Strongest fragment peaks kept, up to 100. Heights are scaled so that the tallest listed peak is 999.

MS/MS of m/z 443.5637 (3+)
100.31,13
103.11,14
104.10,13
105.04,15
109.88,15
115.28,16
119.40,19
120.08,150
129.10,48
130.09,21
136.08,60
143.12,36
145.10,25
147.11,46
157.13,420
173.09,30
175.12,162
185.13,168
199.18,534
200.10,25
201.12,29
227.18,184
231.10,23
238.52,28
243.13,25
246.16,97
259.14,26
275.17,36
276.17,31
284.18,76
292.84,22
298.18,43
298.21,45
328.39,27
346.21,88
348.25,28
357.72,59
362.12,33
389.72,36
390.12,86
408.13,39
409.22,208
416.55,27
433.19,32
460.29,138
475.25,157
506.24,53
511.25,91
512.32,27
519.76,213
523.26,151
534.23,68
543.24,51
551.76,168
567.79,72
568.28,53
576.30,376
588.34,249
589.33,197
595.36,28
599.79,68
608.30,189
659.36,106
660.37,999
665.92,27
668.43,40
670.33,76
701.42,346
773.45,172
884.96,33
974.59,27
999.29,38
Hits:
1. LIREM[Oxidation]FNYAR (almost certain, 99%)
Calculated monoisotopic mass: 1327.6707 Da | Share of listed intensity explained: 40% | Source protein: 26S proteasome regulatory subunit 10B (PSMC6, P62333) | Residues: 214-223 | Species: Homo sapiens | Precursor neutral mass: 1327.669 Da
Peak annotations:
120.08 → F immonium
136.08 → Y immonium
175.12 → y(1)
199.18 → a(2)
227.18 → b(2)
246.16 → y(2)
409.22 → y(3)
433.19 → internal REM[Oxidation]
506.24 → y(4)-NH3
512.32 → b(4)
519.76 → y(8)-CH4SO^2
523.26 → y(4)
543.24 → y(8)-NH3^2
551.76 → y(8)^2
576.30 → y(9)-CH4SO^2
595.36 → b(5)-CH4SO
599.79 → y(9)-NH3^2
608.30 → y(9)^2
659.36 → b(5)
670.33 → y(5)

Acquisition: Sample origin: Homo sapiens. Recorded for this sample: strain: HEK293T; material: cell lysate immunoprecipitate; genotype: Flag-DCLK1 overexpression; extract: co-immunoprecipitation. Proteins were proteolysed with trypsin. These are HCD spectra acquired on Q Exactive Plus.